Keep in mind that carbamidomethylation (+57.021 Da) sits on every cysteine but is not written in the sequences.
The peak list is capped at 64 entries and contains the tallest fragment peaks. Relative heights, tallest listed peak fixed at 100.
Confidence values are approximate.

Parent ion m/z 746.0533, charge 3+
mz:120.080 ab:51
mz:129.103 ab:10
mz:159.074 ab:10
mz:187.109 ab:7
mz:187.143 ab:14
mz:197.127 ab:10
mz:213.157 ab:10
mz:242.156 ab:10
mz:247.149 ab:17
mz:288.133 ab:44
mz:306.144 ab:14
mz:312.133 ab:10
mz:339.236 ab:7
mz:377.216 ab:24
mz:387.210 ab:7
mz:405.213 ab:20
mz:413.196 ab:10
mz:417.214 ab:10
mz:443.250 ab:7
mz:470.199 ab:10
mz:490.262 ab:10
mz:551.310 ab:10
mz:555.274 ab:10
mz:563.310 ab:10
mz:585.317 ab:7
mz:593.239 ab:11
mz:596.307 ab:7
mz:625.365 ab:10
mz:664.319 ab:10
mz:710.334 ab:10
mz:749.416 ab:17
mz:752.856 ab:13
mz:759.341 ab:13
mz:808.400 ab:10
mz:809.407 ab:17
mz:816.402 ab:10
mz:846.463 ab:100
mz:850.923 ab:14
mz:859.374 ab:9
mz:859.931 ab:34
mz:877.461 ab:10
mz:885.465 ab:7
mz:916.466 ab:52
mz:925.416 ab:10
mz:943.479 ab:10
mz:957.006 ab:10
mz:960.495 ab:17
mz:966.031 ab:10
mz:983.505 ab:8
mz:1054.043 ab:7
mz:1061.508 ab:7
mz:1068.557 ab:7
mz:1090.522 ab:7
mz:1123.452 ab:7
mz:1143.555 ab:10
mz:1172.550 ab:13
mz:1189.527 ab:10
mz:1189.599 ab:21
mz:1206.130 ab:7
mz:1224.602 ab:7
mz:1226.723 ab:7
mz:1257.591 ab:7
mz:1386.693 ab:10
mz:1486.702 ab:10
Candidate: GTFVITLTDVNDNPPTFKEK - 0.99
Modified residues: none
Elemental formula: C101H158N24O33
Calculated mass: 2235.1423 Da
Matched intensity: 57%
Bonds covered: 10 of 19
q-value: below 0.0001
Precursor neutral mass: 2235.138 Da
Ions assigned:
- 120.080: F immonium
- 129.103: y1-H2O
- 159.074: b2
- 213.157: internal VI
- 288.133: b3-H2O
- 306.144: b3
- 377.216: a4
- 387.210: b4-H2O
- 405.213: b4
- 551.310: y4
- 749.416: y6
- 752.856: y13^2+
- 809.407: y14^2+
- 846.463: y7
- 850.923: y15-H2O^2+
- 859.931: y15^2+
- 916.466: y16^2+
- 943.479: y8-NH3
- 957.006: y17-H2O^2+
- 1172.550: y10-NH3
- 1189.599: y10
- 1486.702: y13-H2O

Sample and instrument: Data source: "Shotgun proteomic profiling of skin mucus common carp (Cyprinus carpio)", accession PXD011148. The sample material stems from Cyprinus carpio. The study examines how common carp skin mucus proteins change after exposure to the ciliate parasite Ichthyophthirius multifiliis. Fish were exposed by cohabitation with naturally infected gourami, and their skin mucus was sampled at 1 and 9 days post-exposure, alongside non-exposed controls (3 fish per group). Recorded for this sample: material: skin mucus; treatment: Ichthyophthirius multifiliis exposure by cohabitation; time: 9 days post-exposure; group: exposed 9 days. Proteins were proteolysed with trypsin. The data come from TripleTOF 5600.